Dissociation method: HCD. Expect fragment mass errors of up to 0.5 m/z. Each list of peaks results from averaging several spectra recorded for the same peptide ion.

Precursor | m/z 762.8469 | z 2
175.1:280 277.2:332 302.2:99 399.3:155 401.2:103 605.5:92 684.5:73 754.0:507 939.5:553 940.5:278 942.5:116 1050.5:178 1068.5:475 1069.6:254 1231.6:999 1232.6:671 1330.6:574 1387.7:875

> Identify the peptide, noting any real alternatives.
HGVYETTDFGWGR
Posterior probability: 0.99

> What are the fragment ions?
y10	1231.6
y12	1387.7
y10 M+1	1232.6
y11	1330.6
y8	939.5
prec-H2O^2	754.0
y9	1068.5
y1	175.1
y8 M+1	940.5
y9 M+1	1069.6
b9	1050.5
y3-NH3	401.2
y5-NH3	605.5

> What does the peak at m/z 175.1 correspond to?
m/z 175.1 is assigned as y1, that is, the last residue (R), charge 1+.

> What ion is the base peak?
Assignment for m/z 1231.6: y10, i.e. the last 10 residues (YETTDFGWGR), charge 1+.

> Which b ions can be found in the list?
b9.